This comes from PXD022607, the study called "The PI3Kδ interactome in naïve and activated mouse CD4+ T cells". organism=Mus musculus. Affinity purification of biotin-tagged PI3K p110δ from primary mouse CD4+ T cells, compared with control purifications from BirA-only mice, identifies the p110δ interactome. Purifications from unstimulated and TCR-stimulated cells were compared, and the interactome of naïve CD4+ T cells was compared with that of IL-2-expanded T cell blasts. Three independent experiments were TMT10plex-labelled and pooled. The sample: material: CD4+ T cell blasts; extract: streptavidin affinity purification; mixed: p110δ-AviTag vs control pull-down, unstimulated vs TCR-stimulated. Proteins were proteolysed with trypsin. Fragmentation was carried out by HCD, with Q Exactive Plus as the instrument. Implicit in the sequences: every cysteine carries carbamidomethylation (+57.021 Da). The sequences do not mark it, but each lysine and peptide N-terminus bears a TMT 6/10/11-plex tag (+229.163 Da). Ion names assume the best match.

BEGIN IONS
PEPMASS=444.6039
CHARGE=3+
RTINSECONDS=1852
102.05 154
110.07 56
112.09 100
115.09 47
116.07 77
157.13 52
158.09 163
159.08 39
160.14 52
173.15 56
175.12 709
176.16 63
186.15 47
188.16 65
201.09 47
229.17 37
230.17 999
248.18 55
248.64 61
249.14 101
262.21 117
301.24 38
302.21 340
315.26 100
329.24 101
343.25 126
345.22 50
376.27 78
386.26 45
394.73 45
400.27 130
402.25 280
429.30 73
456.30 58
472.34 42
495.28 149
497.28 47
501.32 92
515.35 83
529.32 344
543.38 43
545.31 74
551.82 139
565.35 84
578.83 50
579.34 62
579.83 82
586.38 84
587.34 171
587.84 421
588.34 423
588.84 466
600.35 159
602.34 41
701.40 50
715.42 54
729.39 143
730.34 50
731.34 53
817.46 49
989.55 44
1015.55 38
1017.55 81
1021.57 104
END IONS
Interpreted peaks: 175.12 (y1+ +R), 302.21 (y3++ +AK), 402.25 (y5++ +AE), 989.55 (y7+ +GE), 495.28 (y7++), 343.25 (b1+ +I), 400.27 (b2+ +G), 529.32 (b3+ +E), 600.35 (b4+ +A), 729.39 (b5+ +E), 158.09 (y1-NH3+), 515.35 (y2-NH3+), 586.38 (y3-NH3+), 715.42 (y4-NH3+), 315.26 (a1+), 501.32 (a3+), 701.40 (a5+), 102.05 (imm E), 112.09 (imm R-NH3), 230.17 (whole tag)
Hits: {"IGEAEAKR": "near certain, 99%"}
Elemental formula: C52[13C]8H104N14[15N]2O17; Calculated monoisotopic mass: 1330.7974 Da; Precursor mass error: -5.7 ppm; Intensity explained: 52%; Backbone bonds with an ion: 6 of 7; Stretches of unproven order: A6-K7